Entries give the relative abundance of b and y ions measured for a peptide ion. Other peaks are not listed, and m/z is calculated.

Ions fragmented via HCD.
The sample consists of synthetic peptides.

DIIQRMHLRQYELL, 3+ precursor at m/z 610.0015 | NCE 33
132.102[36] y1
229.118[16] b2
245.186[13] y2
342.202[1] b3
447.734[2] b7^2+
582.327[6] b9^2+
626.362[3] b5
646.356[6] b10^2+
665.350[3] y5
679.872[3] y10^2+
727.888[11] b11^2+
743.901[11] y11^2+
757.403[3] b6
792.409[100] b12^2+
800.443[29] y12^2+
821.452[3] y6
848.951[15] b13^2+
894.461[1] b7
934.536[2] y7

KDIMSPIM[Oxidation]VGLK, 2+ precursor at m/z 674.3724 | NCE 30
147.113[100] y1
244.129[70] b2
260.197[33] y2
317.218[85] y3
357.213[70] b3
416.287[48] y4
466.733[7] b8^2+
488.254[33] b4
516.267[7] b9^2+
544.778[9] b10^2+
563.322[15] y5
575.286[28] b5
601.320[17] b11^2+
773.459[80] y7
860.491[89] y8
932.458[37] b8
991.531[100] y9
1031.526[30] b9
1088.548[59] b10
1104.616[61] y10
1201.632[33] b11
1219.642[96] y11

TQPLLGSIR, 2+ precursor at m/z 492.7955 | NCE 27
230.114[39] b2
378.242[36] y7^2+
432.257[7] y4
545.341[11] y5
658.425[4] y6
755.477[100] y7

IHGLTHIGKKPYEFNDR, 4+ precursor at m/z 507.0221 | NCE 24
251.150[22] b2
330.185[11] b6^2+
501.928[11] y12^3+
592.313[100] y15^3+
627.317[22] y10^2+
637.999[22] y16^3+
683.859[11] y11^2+

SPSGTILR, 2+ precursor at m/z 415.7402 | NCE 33
175.119[11] y1
185.092[18] b2
272.124[2] b3
288.203[5] y2
372.224[21] y7^2+
401.287[6] y3
502.335[7] y4
559.356[33] y5
646.388[100] y6
656.361[7] b7
743.441[6] y7